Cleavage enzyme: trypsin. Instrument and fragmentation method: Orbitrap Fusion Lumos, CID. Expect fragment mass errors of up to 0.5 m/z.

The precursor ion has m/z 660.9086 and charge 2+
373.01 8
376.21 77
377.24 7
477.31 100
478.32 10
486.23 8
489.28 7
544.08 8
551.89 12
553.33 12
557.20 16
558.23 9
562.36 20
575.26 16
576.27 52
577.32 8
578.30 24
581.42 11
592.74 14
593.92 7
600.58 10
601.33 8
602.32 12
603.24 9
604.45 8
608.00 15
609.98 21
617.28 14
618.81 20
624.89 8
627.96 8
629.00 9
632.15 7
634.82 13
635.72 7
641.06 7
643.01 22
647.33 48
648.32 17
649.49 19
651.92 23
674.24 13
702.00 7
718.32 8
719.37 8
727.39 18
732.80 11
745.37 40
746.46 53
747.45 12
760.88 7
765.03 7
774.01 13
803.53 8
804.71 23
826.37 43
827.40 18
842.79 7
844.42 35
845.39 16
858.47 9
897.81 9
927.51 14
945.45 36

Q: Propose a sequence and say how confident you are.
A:
- FALGSVVAVTK(tmt) (firm)

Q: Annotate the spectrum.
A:
y1 376.21
y2 477.31
y3 576.27
y4 647.33
y5 746.46
y9(2+) 551.89
b6 575.26
b7 674.24
b8 745.37
b9 844.42
b10 945.45
b6-H2O 557.20
b8-H2O 727.39
b9-H2O 826.37
b10-H2O 927.51
p-H2O(2+) 651.92
y1+i 377.24
y2+i 478.32
y3+i 577.32
y4+i 648.32
y5+i 747.45
b9-H2O+i 827.40
b9+i 845.39

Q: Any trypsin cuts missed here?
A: No, none.

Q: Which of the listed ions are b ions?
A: b6, b7, b8, b9 and b10.